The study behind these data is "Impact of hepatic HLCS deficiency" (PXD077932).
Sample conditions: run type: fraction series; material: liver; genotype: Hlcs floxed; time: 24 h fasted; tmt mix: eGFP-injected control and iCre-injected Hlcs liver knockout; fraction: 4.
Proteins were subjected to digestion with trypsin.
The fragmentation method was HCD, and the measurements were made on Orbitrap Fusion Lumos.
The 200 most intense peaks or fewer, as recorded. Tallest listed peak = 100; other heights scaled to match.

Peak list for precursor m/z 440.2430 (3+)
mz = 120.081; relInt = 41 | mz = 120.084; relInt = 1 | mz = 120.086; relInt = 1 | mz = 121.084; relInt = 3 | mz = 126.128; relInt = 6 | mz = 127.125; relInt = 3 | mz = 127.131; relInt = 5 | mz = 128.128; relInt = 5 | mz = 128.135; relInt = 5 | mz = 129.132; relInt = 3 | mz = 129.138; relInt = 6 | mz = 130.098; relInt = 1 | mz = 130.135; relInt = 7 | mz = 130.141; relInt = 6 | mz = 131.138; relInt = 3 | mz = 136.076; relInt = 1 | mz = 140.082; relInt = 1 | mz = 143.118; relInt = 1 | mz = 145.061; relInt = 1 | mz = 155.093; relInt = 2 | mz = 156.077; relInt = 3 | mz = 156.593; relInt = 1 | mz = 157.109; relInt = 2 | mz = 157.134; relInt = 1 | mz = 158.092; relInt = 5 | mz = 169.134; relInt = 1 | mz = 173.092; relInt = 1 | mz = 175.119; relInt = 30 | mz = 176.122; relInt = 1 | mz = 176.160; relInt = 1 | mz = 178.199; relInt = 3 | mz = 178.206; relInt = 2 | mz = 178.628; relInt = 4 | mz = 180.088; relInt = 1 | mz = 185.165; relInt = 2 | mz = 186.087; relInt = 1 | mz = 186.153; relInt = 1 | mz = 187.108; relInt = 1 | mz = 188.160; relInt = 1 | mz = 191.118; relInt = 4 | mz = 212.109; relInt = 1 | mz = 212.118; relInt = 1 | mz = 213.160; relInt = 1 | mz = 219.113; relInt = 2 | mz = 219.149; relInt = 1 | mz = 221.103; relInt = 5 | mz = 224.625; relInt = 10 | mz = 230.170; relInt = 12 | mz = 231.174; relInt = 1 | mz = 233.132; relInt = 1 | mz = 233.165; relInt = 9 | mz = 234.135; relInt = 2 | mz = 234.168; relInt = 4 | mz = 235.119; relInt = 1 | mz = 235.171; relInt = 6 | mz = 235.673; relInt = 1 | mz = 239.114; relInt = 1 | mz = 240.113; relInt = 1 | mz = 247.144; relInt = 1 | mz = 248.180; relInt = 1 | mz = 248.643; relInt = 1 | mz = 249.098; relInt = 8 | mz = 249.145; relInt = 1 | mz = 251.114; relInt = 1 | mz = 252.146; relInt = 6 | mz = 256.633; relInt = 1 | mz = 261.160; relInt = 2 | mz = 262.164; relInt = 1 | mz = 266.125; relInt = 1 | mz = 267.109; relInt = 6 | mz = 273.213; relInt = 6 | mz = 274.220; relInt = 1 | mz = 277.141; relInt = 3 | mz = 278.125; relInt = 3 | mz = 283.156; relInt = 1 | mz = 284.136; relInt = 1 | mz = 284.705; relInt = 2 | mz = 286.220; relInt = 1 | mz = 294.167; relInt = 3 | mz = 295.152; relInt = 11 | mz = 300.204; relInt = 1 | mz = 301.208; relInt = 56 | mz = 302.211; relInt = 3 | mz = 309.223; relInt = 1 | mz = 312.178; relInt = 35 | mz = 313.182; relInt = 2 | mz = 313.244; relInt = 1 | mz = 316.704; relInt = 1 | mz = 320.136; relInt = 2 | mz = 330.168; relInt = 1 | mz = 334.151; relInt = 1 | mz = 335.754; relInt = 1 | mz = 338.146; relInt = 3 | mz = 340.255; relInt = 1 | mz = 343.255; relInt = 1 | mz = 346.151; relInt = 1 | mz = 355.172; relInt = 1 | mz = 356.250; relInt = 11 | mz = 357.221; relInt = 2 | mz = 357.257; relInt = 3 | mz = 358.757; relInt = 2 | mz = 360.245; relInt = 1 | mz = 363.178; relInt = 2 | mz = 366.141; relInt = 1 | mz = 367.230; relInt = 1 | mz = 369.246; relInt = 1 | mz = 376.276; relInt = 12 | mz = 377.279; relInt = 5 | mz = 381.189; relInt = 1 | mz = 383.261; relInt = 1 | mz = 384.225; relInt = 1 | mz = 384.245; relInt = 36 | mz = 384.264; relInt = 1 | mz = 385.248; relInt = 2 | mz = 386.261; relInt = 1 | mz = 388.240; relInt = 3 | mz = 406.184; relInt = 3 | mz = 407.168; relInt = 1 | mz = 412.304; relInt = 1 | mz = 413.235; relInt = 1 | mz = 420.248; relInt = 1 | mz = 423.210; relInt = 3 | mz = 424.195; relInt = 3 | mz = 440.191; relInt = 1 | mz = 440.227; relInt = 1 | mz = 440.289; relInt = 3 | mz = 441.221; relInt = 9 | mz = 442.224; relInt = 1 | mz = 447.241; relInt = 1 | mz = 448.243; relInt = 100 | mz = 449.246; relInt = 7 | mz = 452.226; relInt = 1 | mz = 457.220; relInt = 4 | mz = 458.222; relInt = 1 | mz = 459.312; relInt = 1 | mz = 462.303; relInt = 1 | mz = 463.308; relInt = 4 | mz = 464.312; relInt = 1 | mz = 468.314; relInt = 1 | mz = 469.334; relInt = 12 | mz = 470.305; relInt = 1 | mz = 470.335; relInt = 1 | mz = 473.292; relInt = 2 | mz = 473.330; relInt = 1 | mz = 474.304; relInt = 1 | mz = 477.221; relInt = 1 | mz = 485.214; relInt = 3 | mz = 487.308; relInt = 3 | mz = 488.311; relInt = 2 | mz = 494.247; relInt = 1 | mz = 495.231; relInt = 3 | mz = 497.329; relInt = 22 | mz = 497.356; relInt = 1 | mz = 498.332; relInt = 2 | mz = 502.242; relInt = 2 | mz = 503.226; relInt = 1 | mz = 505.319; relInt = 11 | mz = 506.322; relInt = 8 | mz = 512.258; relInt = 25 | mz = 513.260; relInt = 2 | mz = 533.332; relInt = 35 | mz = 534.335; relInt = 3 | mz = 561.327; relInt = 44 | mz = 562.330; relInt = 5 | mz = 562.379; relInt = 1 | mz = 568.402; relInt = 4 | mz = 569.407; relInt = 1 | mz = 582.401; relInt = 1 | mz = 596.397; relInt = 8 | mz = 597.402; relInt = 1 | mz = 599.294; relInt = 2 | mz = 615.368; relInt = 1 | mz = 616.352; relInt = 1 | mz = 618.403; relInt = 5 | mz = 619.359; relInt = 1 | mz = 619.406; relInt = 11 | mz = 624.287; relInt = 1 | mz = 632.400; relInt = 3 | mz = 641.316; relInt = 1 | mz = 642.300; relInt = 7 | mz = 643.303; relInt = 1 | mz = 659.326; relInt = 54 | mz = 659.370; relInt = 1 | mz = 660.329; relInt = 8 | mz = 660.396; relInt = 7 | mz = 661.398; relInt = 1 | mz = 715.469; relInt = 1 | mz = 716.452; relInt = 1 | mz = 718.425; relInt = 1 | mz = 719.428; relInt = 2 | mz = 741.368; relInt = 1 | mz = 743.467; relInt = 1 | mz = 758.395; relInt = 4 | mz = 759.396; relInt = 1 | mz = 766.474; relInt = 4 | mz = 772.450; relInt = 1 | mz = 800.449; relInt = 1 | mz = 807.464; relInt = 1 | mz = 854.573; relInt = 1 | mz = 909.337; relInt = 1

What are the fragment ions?
* 448.243 = b2
* 301.208 = b1
* 659.326 = y5
* 561.327 = b3
* 120.081 = imm(F)
* 384.245 = b2-CH4SO
* 533.332 = a3
* 312.178 = y2
* 175.119 = y1
* 512.258 = y4
* 497.329 = b3-CH4SO
* 230.170 = cleaved tag
* 295.152 = y2-NH3
* 660.329 = y5 13C
* 596.397 = b4-CH4SO
* 249.098 = internal EH-H2O
* 130.135 = tag reporter
* 449.246 = b2 13C
* 660.396 = b4
* 642.300 = y5-NH3
* 126.128 = tag reporter
* 267.109 = internal EH
* 129.138 = tag reporter
* 130.141 = tag reporter
* 273.213 = a1
* 128.128 = tag reporter
* 128.135 = tag reporter
* 127.131 = tag reporter
* 158.092 = y1-NH3
* 562.330 = b3 13C
* 758.395 = y6
* 191.118 = internal FA-CO
* 424.195 = y3-NH3
* 338.146 = internal AEH
* 534.335 = a3 13C
* 121.084 = imm(F) 13C
* 131.138 = tag reporter
* 495.231 = y4-NH3
* 485.214 = internal FAEH
* 129.132 = tag reporter
* 127.125 = tag reporter
* 302.211 = b1 13C
* 632.400 = a4
* 294.167 = y2-H2O
* 423.210 = y3-H2O
* 385.248 = b2-CH4SO 13C
* 219.113 = internal FA
* 513.260 = y4 13C
* 320.136 = internal AEH-H2O
* 313.182 = y2 13C
* 498.332 = b3-CH4SO 13C
* 185.165 = internal LV-CO
* 157.109 = y1-H2O
* 219.149 = internal VF-CO
* 212.109 = y3-H2O++
* 239.114 = internal EH-CO
* 641.316 = y5-H2O
* 494.247 = y4-H2O
* 661.398 = b4 13C
* 231.174 = cleaved tag 13C
* 643.303 = y5-NH3 13C
* 156.593 = y2++
* 759.396 = y6 13C
* 741.368 = y6-NH3
* 247.144 = internal VF
* 420.248 = a2
* 256.633 = y4++
* 807.464 = b5
* 176.122 = y1 13C
* 743.467 = b5-CH4SO
* 330.168 = y5++
* 597.402 = b4-CH4SO 13C
* 213.160 = internal LV

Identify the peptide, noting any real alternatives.
(+229.16)-AM(+15.99)LVFAEHR
How sure: 99%
Not ruled out: none in contention

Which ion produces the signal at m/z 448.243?
The peak at m/z 448.243 is the ion b2, which here means the first 2 residues (AM), charge 1+.

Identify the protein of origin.
Lysosomal Pro-X carboxypeptidase (Prcp, Q7TMR0), residues 113 to 121.

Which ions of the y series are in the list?
y1, y2, y4, y5 and y6.

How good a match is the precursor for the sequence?
The deviation from the calculated m/z of 440.2428 is +0.4 ppm.